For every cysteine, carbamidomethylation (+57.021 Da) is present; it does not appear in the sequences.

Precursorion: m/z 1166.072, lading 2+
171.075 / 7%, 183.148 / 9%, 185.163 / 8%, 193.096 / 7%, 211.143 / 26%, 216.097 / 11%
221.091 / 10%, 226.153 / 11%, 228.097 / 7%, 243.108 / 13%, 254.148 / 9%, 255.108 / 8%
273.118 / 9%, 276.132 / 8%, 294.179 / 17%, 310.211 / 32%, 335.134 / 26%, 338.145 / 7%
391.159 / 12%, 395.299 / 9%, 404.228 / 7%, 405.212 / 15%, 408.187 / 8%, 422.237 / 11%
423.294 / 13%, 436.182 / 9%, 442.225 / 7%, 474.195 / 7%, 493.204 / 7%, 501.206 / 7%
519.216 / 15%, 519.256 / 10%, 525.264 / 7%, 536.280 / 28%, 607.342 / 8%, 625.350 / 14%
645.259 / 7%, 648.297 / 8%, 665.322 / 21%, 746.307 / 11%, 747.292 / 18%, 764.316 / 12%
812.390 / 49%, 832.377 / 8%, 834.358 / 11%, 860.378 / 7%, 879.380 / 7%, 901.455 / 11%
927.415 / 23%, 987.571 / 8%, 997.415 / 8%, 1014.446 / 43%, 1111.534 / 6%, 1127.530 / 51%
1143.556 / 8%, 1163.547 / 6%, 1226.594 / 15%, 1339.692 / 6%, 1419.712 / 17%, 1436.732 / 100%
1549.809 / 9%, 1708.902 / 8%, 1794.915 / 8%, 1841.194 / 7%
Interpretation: YGNTTSGTLPLVLSDFENQFK
Chance of being right: 0.99
Mods: none; Molecular formula: C105H159N25O35; Explained intensity: 75%; Organism: Flavobacterium johnsoniae
Assignments:
y_2	294.179
y_3	422.237
y_4	536.280
y_5	665.322
y_6	812.390
y_7	927.415
y_8	1014.446
y_9	1127.530
y_10	1226.594
y_11	1339.692
y_12	1436.732
y_13	1549.809
y_16	1794.915
b_2	221.091
b_3	335.134
b_4	436.182
y_3-H2O	404.228
y_3-NH3	405.212
y_4-NH3	519.256
y_5-NH3	648.297
y_8-NH3	997.415
y_12-NH3	1419.712
b_5-H2O	519.216
b_8-H2O	764.316
a_2	193.096
a_4	408.187
LP-CO internal	183.148
LP internal	211.143
NT internal	216.097
NQ internal	243.108
GNT-H2O internal	255.108
GNT internal	273.118
QF internal	276.132
PLV internal	310.211
FEN internal	391.159
LPLV internal	423.294
PLVLSD internal	625.350

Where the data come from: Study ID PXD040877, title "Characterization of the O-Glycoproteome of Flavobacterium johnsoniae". Species sampled: Flavobacterium johnsoniae UW101. Sample conditions: strain: UW101; material: soluble fraction; extract: SDS-PAGE gel bands, trypsin digest. Proteolysis: trypsin. The instrument was Orbitrap Fusion Lumos.